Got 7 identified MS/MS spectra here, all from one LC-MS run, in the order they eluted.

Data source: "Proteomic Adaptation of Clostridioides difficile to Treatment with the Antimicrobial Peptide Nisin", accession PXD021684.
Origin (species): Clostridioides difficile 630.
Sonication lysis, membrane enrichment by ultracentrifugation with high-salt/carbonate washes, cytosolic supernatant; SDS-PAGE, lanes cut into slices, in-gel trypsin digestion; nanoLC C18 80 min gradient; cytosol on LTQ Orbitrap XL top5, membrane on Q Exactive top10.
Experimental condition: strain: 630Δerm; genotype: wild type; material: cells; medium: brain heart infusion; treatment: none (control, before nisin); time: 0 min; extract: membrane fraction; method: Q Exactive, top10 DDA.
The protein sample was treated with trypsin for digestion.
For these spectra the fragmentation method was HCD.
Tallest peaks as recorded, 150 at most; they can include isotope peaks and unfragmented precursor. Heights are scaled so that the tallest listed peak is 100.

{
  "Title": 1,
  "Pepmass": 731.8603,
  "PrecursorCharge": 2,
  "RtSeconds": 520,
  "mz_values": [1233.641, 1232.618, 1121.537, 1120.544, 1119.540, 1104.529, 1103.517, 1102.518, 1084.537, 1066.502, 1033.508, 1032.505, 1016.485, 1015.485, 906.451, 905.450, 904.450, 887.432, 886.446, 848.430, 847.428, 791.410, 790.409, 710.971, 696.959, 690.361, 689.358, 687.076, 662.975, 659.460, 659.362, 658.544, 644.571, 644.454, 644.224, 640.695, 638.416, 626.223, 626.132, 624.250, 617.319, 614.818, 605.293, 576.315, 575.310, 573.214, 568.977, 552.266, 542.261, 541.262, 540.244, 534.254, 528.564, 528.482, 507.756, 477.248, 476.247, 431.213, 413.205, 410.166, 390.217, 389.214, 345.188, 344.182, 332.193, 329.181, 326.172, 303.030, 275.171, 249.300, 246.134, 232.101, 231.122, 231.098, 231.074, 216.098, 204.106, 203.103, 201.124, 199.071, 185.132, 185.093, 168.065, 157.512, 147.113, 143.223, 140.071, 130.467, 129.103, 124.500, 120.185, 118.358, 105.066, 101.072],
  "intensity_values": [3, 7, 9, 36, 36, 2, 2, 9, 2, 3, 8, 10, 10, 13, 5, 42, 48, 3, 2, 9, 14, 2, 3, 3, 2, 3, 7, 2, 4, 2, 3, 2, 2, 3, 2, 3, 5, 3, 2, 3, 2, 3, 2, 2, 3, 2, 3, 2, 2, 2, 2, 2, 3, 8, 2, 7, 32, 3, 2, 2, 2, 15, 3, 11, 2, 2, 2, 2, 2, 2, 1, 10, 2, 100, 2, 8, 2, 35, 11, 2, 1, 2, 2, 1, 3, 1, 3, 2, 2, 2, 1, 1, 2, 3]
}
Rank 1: TEISQGGTNVSGGQK
Match confidence: almost certain, 99%
Formula: C58H99N19O25 | Bonds covered: 13 of 14 | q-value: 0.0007 | Protein's organism: Clostridioides difficile
Fragment ions: 147.113 [y1+]; 275.171 [y2+]; 332.193 [y3+]; 389.214 [y4+]; 476.247 [y5+]; 575.310 [y6+]; 689.358 [y7+]; 790.409 [y8+]; 847.428 [y9+]; 904.450 [y10+]; 1032.505 [y11+]; 1119.540 [y12+]; 1232.618 [y13+]; 231.098 [b2+]; 344.182 [b3+]; 431.213 [b4+]; 129.103 [y1-H2O+]; 886.446 [y10-H2O+]; 1015.485 [y11-NH3+]; 507.756 [y11-H2O++]; 1102.518 [y12-NH3+]; 326.172 [b3-H2O+]; 413.205 [b4-H2O+]; 541.262 [b5-H2O+]; 203.103 [a2+]; 201.124 [int(IS)]; 216.098 [int(SQ)]; 329.181 [int(ISQ)]; 101.072 [Q immonium]; 204.106 [a2+ M+1]; 232.101 [b2+ M+1]; 345.188 [b3+ M+1]; 390.217 [y4+ M+1]; 477.248 [y5+ M+1]; 576.315 [y6+ M+1]; 690.361 [y7+ M+1]; 791.410 [y8+ M+1]; 848.430 [y9+ M+1]; 905.450 [y10+ M+1]; 906.451 [y10+ M+2]; 1016.485 [y11-NH3+ M+1]; 1033.508 [y11+ M+1]; 1103.517 [y12-NH3+ M+1]; 1104.529 [y12-NH3+ M+2]; 1120.544 [y12+ M+1]

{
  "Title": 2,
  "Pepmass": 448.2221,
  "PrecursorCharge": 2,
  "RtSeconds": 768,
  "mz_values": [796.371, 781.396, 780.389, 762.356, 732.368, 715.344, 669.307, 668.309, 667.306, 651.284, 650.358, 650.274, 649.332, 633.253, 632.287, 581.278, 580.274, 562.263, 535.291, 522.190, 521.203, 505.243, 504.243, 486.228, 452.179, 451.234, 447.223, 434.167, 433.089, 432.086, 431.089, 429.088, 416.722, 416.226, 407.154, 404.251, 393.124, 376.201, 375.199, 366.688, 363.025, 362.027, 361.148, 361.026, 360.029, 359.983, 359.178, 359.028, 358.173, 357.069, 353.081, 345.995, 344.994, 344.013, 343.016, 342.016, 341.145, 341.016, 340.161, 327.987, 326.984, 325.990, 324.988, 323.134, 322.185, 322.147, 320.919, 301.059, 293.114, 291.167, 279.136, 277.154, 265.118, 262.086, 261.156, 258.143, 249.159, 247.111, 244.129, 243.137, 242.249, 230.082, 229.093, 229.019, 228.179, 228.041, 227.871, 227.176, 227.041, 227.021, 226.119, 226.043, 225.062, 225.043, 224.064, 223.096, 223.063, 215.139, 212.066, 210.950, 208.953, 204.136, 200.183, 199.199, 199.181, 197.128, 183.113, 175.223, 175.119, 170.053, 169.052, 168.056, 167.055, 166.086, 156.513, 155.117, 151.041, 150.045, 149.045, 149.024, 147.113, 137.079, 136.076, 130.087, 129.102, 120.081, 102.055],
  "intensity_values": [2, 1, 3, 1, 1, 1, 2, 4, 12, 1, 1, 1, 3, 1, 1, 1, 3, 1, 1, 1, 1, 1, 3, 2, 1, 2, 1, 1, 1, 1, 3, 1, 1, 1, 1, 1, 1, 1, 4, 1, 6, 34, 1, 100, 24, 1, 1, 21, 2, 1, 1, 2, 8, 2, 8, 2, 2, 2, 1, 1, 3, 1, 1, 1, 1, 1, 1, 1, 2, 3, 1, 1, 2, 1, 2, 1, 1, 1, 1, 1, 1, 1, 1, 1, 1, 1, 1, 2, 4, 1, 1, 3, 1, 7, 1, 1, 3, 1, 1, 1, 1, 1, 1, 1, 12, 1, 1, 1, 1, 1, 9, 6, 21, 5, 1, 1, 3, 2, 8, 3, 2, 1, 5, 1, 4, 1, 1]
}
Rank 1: VM(ox)NMLSGK
Match confidence: highly likely, 90%
Formula: C36H66N10O12S2 | Bonds covered: 7 of 7 | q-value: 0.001 | Protein's organism: Clostridioides difficile
Fragment ions: 147.113 [y1+]; 204.136 [y2+]; 291.167 [y3+]; 404.251 [y4+]; 535.291 [y5+]; 649.332 [y6+]; 796.371 [y7+]; 247.111 [b2+]; 129.102 [y1-H2O+]; 130.087 [y1-NH3+]; 732.368 [y7-CH4SO+]; 183.113 [b2-CH4SO+]; 416.226 [precursor-CH4SO++]

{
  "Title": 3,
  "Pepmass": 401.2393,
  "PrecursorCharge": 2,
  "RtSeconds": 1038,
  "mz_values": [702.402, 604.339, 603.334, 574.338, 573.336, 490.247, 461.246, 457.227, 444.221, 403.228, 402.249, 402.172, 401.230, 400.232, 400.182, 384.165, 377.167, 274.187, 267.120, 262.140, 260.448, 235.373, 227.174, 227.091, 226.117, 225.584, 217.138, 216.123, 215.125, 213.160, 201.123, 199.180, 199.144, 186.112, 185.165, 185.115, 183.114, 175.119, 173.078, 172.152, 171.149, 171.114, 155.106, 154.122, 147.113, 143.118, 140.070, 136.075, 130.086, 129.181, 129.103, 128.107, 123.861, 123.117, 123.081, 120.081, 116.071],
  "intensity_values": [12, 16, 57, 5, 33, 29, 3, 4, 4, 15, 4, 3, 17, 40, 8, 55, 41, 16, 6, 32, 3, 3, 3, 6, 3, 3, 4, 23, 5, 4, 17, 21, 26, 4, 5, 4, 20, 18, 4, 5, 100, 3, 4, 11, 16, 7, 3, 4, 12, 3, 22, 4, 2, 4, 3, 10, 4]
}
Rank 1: VVIIDDK
Match confidence: almost certain, 99%
Formula: C36H64N8O12 | Bonds covered: 6 of 6 | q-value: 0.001 | Protein's organism: Clostridioides difficile
Fragment ions: 147.113 [y1+]; 262.140 [y2+]; 377.167 [y3+]; 490.247 [y4+]; 603.334 [y5+]; 702.402 [y6+]; 199.144 [b2+]; 129.103 [y1-H2O+]; 130.086 [y1-NH3+]; 171.149 [a2+]; 185.165 [int(VI-CO)]; 199.180 [int(II-CO)]; 213.160 [int(VI)]; 227.174 [int(II)]; 457.227 [int(IIDD)]; 172.152 [a2+ M+1]; 604.339 [y5+ M+1]

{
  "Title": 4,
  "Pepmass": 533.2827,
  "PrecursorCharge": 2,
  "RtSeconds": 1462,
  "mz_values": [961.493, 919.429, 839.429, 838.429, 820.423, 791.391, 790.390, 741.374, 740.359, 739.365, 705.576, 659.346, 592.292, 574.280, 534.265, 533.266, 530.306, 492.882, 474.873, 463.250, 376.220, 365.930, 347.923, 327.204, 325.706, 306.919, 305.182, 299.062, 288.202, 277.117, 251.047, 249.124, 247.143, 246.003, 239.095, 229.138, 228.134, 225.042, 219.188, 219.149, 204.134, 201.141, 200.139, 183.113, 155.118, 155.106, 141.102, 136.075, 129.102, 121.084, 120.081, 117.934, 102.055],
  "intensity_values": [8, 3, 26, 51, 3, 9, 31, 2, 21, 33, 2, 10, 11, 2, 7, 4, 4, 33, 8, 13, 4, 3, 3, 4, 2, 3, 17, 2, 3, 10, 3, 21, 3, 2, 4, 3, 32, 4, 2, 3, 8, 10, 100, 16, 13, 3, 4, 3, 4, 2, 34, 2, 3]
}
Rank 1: NIVFESATGK
Match confidence: almost certain, 99%
Formula: C47H76N12O16 | Bonds covered: 7 of 9 | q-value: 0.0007 | Protein's organism: Clostridioides difficile
Fragment ions: 204.134 [y2+]; 305.182 [y3+]; 376.220 [y4+]; 463.250 [y5+]; 592.292 [y6+]; 739.365 [y7+]; 838.429 [y8+]; 228.134 [b2+]; 327.204 [b3+]; 129.102 [y1-H2O+]; 574.280 [y6-H2O+]; 820.423 [y8-H2O+]; 200.139 [a2+]; 219.149 [int(VF-CO)]; 247.143 [int(VF)]; 249.124 [int(FE-CO)]; 277.117 [int(FE)]; 102.055 [E immonium]; 120.081 [F immonium]; 121.084 [F immonium M+1]; 201.141 [a2+ M+1]; 229.138 [b2+ M+1]; 839.429 [y8+ M+1]

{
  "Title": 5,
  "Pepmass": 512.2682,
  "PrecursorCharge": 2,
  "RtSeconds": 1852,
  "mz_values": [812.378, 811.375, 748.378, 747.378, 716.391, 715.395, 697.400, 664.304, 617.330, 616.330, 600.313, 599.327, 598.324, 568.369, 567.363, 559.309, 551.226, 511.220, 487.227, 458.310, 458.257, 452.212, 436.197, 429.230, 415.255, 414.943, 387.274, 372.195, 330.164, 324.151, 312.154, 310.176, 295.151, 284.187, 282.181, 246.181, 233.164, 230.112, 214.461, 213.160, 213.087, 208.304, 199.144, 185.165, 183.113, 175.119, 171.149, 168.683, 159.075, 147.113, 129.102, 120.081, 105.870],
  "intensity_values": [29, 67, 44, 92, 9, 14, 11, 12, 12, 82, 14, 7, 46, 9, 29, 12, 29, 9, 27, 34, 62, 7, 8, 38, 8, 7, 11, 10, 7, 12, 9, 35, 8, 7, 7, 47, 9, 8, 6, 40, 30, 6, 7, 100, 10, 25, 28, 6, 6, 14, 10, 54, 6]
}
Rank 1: VIFIDM(ox)NR
Match confidence: almost certain, 99%
Formula: C45H74N12O13S | Bonds covered: 5 of 7 | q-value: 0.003
Fragment ions: 175.119 [y1+]; 436.197 [y3+]; 551.226 [y4+]; 664.304 [y5+]; 811.375 [y6+]; 213.160 [b2+]; 487.227 [y4-CH4SO+]; 600.313 [y5-CH4SO+]; 747.378 [y6-CH4SO+]; 185.165 [a2+]; 120.081 [F immonium]; 748.378 [y6-CH4SO+ M+1]; 812.378 [y6+ M+1]

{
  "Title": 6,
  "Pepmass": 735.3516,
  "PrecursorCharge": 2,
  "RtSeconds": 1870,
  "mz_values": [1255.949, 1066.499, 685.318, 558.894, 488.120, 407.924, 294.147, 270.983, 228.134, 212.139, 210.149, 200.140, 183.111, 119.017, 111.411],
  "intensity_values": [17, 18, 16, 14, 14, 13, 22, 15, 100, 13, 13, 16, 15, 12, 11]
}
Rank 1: LNLNDNTYDIM(ox)K
Match confidence: highly likely, 90%
Formula: C62H100N16O23S | Bonds covered: 3 of 11 | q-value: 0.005 | Protein's organism: Clostridioides difficile
Fragment ions: 294.147 [y2+]; 685.318 [y5+]; 228.134 [b2+]; 200.140 [a2+]

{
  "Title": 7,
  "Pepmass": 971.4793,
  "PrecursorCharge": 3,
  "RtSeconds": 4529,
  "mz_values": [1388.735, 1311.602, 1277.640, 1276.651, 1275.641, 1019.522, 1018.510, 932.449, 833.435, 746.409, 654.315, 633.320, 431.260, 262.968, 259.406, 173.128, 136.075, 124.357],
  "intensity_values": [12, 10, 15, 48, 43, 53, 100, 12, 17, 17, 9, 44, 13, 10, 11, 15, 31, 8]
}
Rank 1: SINENLNFGEYGSVLGSLGQSLSDNGLK
Match confidence: highly likely, 90%
Formula: C125H198N34O46 | Bonds covered: 8 of 27 | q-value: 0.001 | Protein's organism: Clostridioides difficile
Fragment ions: 431.260 [y4+]; 633.320 [y6+]; 746.409 [y7+]; 833.435 [y8+]; 1018.510 [y10+]; 1275.641 [y13+]; 1388.735 [y14+]; 932.449 [b8+]; 654.315 [b6-NH3+]; 173.128 [a2+]; 136.075 [Y immonium]; 1019.522 [y10+ M+1]; 1276.651 [y13+ M+1]